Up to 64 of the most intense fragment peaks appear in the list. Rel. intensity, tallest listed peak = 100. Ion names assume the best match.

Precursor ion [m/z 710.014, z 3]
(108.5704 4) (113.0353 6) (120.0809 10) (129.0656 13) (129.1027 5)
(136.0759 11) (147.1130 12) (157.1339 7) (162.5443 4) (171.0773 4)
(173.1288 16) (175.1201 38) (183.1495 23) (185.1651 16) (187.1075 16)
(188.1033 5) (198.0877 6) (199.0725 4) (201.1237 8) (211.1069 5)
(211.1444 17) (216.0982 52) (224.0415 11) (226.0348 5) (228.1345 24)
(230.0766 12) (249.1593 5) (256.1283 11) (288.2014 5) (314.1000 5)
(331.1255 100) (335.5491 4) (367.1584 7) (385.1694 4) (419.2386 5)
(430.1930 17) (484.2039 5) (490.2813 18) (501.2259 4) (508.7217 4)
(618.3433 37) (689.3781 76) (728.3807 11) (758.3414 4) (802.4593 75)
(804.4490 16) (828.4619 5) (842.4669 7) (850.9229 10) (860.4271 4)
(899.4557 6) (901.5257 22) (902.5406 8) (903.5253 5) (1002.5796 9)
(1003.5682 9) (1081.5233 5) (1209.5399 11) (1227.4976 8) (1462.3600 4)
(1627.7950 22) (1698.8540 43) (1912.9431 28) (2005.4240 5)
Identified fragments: 175.1201 is y1+, 288.2014 is y2+, 419.2386 is y3+, 490.2813 is y4+, 618.3433 is y5+, 689.3781 is y6+, 802.4593 is y7+, 901.5257 is y8+, 1002.5796 is y9+, 1627.7950 is y16+, 1698.8540 is y17+, 899.4557 is y18++, 1912.9431 is y19+, 216.0982 is b2+, 331.1255 is b3+, 430.1930 is b4+, 501.2259 is b5+, 1227.4976 is b13+, 198.0877 is b2-H2O+, 199.0725 is b2-NH3+, 314.1000 is b3-NH3+, 484.2039 is b5-NH3+, 188.1033 is a2+, 129.0656 is int(AG), 173.1288 is int(TV-CO), 201.1237 is int(TV), 228.1345 is int(VAG), 230.0766 is int(ND)
ID: TNDVAGDGTTTATVLAQAMIR + a sodium ion in place of a proton (+21.982 Da) (site open) - 90%
Species: Bacillus subtilis; Measured neutral mass: 2127.020 Da

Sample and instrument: The analysed material came from Bacillus subtilis subsp. subtilis str. 168. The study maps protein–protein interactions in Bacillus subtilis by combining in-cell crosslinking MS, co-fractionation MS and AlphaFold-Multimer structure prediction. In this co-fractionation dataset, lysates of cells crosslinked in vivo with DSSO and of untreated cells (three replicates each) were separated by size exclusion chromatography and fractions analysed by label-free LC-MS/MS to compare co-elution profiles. Sample conditions: strain: 168. The protease used was trypsin. Mass spectrometer: Q Exactive.